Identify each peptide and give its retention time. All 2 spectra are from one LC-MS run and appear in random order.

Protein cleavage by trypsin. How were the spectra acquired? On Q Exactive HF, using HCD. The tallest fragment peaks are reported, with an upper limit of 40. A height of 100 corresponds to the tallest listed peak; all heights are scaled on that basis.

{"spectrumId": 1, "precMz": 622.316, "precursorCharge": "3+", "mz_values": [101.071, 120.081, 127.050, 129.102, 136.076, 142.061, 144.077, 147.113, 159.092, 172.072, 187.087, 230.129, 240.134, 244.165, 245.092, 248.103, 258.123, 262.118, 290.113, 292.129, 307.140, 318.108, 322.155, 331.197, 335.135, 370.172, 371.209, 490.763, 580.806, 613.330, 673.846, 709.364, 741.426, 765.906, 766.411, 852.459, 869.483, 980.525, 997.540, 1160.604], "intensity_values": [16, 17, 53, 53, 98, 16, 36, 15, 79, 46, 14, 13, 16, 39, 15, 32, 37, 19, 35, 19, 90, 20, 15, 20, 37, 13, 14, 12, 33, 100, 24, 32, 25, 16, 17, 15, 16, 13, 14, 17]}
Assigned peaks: y1 +K (147.113) | y2 +P (244.165) | y3 +S (331.197) | y4 2+ +Q (230.129) | y6 +PG (613.330) | y7 +K (741.426) | y8 +Q (869.483) | y9 +Q (997.540) | y10 +Y (1160.604) | y10 2+ (580.806) | y11 2+ +W (673.846) | y12 2+ +A (709.364) | y13 2+ +L (765.906) | b1 +(cam)-N (172.072) | b2 +Y (335.135) | y1-H2O (129.102) | y8-NH3 (852.459) | y9-NH3 (980.525) | y9-NH3 2+ (490.763) | b2-NH3 (318.108) | a1 (144.077) | a2 (307.140) | int AW (258.123) | int YQ (292.129) | int PGQS (370.172) | int LAW (371.209) | imm. Q (101.071) | imm. Y (136.076) | imm. W (159.092) | y13 2+ isotope (766.411)
Candidates, best first:
#1 (cam)-NYLAWYQQKPGQSPK: 85%
Retention time: 20.0 min

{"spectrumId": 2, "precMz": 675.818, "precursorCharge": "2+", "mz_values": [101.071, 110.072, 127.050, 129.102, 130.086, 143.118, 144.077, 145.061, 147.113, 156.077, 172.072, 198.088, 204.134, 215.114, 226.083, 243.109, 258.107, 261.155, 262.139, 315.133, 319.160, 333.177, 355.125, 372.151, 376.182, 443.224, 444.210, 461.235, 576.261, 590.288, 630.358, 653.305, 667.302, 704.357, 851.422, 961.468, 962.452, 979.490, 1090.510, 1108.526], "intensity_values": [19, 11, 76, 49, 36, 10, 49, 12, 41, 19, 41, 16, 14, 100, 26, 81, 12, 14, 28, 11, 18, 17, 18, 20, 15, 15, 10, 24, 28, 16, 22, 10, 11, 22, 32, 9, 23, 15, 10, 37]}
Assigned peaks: y1 +K (147.113) | y2 +D (262.139) | y3 +A (333.177) | y4 +Q (461.235) | y5 +D (576.261) | y6 +K (704.357) | y7 +F (851.422) | y8 +Q (979.490) | y9 +E (1108.526) | y10 2+ +A (590.288) | b1 +(cam)-N (172.072) | b2 +A (243.109) | b3 +E (372.151) | y1-H2O (129.102) | y1-NH3 (130.086) | y4-H2O (443.224) | y4-NH3 (444.210) | y8-H2O (961.468) | y8-NH3 (962.452) | y9-H2O (1090.510) | b2-NH3 (226.083) | b3-NH3 (355.125) | a1 (144.077) | a2 (215.114) | prec-NH3 2+ (667.302) | int EQ (258.107) | imm. Q (101.071)
Candidates, best first:
#1 (cam)-NAEQFKDQADK: 85%
Retention time: 11.3 min